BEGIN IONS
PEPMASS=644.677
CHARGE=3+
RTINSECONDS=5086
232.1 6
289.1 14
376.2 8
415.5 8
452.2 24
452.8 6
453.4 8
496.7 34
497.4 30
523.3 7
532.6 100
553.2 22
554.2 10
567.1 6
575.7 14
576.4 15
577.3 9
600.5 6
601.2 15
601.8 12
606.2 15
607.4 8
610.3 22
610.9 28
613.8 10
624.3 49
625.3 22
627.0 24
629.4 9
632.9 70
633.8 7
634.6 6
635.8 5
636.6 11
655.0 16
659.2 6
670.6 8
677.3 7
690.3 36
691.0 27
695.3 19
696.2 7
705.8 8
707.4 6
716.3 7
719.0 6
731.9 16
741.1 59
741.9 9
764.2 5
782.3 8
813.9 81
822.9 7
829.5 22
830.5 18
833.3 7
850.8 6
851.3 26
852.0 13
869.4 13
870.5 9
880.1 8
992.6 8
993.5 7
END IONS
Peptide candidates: {"(tmt)-EIPFLYASSAATYGGR": "near certain"}
Monoisotopic mass: 1930.9992 Da
Explained intensity: 43%
Cleavages seen: 11 of 15
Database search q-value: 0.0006
Observed mass: 1931.009 Da
Order not shown by the fragments: E1-F4, G15-R16
Labelled peaks:
  232.1 y2
  289.1 y3
  452.2 y4
  496.7 b6++
  553.2 y5
  554.2 y5 M+1
  575.7 b8++
  606.2 y6-H2O
  610.3 b9-H2O++
  624.3 y6
  625.3 y6 M+1
  655.0 b10++
  677.3 y7-H2O
  690.3 b11++
  695.3 y7
  696.2 y7 M+1
  716.3 b4
  731.9 b12-H2O++
  741.1 b12++
  782.3 y8
  829.5 b5
  851.3 y9-H2O or b14++
  869.4 y9
  992.6 b6

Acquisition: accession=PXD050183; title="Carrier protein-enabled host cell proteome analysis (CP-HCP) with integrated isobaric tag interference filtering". The sample derives from Escherichia coli. Sample details: strain: DH5-alpha; material: cell lysate digest; medium: LB broth. Proteins were proteolysed with trypsin. Instrument: Orbitrap Fusion (fragmentation by CID). Fragment tolerance: 0.5 m/z.